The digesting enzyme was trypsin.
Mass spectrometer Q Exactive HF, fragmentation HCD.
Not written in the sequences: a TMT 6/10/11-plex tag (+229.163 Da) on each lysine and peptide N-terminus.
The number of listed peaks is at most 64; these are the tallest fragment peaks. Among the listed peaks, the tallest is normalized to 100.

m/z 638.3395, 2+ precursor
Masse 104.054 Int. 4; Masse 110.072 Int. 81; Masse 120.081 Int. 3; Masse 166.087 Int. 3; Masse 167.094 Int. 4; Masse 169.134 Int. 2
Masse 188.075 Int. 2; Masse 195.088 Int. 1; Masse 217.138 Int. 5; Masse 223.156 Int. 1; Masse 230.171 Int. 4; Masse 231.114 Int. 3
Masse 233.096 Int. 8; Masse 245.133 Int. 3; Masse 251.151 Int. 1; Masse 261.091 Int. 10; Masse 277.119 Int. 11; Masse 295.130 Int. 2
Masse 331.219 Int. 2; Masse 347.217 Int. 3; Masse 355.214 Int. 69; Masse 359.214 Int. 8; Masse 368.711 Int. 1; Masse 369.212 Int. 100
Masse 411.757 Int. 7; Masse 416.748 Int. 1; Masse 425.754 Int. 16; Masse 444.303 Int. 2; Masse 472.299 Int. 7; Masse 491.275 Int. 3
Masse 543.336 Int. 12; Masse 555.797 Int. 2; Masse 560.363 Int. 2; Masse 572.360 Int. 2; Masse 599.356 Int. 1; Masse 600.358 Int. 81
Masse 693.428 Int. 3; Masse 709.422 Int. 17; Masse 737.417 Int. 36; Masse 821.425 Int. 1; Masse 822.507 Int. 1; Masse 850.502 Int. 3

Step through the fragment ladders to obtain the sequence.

In neutral form, the 2+ precursor at m/z 638.3395 has a mass of 1274.664 Da.

Starting from a proton (1.007), the b series reads from the N-terminus:
b1 359.214: +358.207 = E with the terminal +229.16
b2 472.299: +113.085 = L/I
b3 543.336: +71.037 = A
b4 600.358: +57.022 = G
b5 737.417: +137.059 = H
b6 850.502: +113.085 = L/I
Whole peptide (MH+, less water) minus the last b ion: 407.16 = an unresolved gap

Partial sequence: ELAGHL<gap 407.16>. Mass does not tell L from I, so L stands for either.

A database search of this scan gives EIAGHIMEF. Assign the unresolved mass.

Gap 407.16 -> MEF (407.151)
The peptide's calculated mass is 1274.653 Da.

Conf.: near certain
Peak identities: 166.087: y1; 295.130: y2; 359.214: b1; 472.299: b2; 543.336: b3; 600.358: b4; 737.417: b5; 369.212: b5^2; 850.502: b6; 425.754: b6^2; 491.275: b7^2; 555.797: b8^2; 277.119: y2-H2O; 416.748: b6-H2O^2; 331.219: a1; 444.303: a2; 572.360: a4; 709.422: a5; 822.507: a6; 167.094: internal-GH-CO; 195.088: internal-GH; 217.138: internal-IM-CO; 223.156: internal-HI-CO; 233.096: internal-ME-CO; 245.133: internal-IM; 251.151: internal-HI; 261.091: internal-ME; 104.054: Imm-M; 110.072: Imm-H; 120.081: Imm-F; 230.171: whole tag